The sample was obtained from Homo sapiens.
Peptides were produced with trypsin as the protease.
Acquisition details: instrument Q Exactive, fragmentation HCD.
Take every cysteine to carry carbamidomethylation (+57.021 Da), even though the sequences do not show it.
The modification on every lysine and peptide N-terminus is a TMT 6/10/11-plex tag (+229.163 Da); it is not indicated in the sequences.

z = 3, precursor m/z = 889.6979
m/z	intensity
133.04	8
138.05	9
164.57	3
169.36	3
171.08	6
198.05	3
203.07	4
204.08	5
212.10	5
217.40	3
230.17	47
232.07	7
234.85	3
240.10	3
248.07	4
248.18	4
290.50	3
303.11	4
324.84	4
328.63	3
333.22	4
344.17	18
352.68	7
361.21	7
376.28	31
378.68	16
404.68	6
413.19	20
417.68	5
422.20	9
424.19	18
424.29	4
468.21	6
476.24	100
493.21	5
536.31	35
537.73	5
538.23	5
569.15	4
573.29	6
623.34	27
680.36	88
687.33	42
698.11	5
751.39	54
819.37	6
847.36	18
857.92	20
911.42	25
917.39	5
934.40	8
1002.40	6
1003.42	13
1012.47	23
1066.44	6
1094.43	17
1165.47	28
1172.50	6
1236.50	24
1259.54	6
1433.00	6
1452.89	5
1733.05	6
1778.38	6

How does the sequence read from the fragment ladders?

The neutral mass is 2666.072 Da for the 3+ precursor at m/z 889.6979.

y ladder, starting at 19.018 for water plus a proton, read from the C-terminus:
y1 376.28: +357.26 = K(+229.16)
y2 536.31: +160.03 = C(+57.02)
y3 623.34: +87.03 = S
y4 680.36: +57.02 = G
y5 751.39: +71.03 = A
y6 911.42: +160.03 = C(+57.02)
y7 1012.47: +101.05 = T
y8 1172.50: +160.03 = C(+57.02)
y9 1259.54: +87.04 = S
Gap from the last y ion to MH+: 1407.54 = an unresolved gap

b ions: N-terminus first, starting mass one proton (1.007):
b1 361.21: +360.20 = M with the terminal +229.16
b2 476.24: +115.03 = D
b3 573.29: +97.05 = P
b4 687.33: +114.04 = N
b5 847.36: +160.03 = C(+57.02)
b6 934.40: +87.04 = S
b7 1094.43: +160.03 = C(+57.02)
b8 1165.47: +71.04 = A
b9 1236.50: +71.03 = A

b 1236.50 plus y 1259.54 differs from the neutral mass plus two protons by 172.05 = tentatively D + G, order unknown

Reading, N- to C-terminus: MDPNCSCAA[172.05]SCTCAGSCK (unresolved stretches are given as masses).

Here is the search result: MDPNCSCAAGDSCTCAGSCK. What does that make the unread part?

172.05: GD, 172.048 by calculation
The whole peptide comes to 2666.073 Da, against 2666.072 measured.

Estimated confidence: high
Peak labels: 133.04: immonium C(cam), 203.07: internal DS, 204.08: internal CA-CO, 212.10: internal PN, 230.17: cleaved tag, 232.07: internal CA, 248.07: internal CS, 303.11: internal CAA, 333.22: a1, 361.21: b1, 376.28: y1, 476.24: b2, 536.31: y2, 573.29: b3, 623.34: y3, 680.36: y4, 687.33: b4, 751.39: y5, 819.37: a5, 847.36: b5, 911.42: y6, 934.40: b6, 1012.47: y7, 1066.44: a7, 1094.43: b7, 1165.47: b8, 1172.50: y8, 1236.50: b9, 1259.54: y9